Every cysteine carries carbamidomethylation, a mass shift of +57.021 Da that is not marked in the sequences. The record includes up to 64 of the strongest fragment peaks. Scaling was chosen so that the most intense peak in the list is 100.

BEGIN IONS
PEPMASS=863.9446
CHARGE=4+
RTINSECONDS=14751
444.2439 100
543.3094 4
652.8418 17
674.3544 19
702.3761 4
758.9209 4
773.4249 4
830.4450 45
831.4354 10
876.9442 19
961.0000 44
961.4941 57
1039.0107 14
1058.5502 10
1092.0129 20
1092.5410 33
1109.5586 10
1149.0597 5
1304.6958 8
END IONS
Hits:
1. GDVHDIGKNIVGVVLGCNGYDIVDLGVMVPAEK (confidence 0.90)
Calculated monoisotopic mass: 3451.7480 Da; Mass error: +0.4 ppm; Share of listed intensity explained: 55%; Order not fixed by the main ion series: G1-V13, G16-D21, I22-V23, D24-L25, P30-K33
Interpreted peaks:
- 444.2439: y4
- 543.3094: y5
- 652.8418: b13 2+
- 674.3544: y6
- 702.3761: b14 2+
- 758.9209: b15 2+
- 773.4249: y7
- 830.4450: y8
- 1058.5502: y10
- 1092.0129: b21 2+
- 1304.6958: b13

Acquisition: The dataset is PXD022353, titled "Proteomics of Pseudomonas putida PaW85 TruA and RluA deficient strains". Sample source (organism): Pseudomonas putida KT2440. Experimental condition: strain: PaW85 (KT2440 isogenic); material: whole cells; genotype: truA deletion; medium: M9 glucose + casamino acids; time: mid-log phase. Proteins were subjected to digestion with trypsin. Spectrometer: LTQ Orbitrap XL.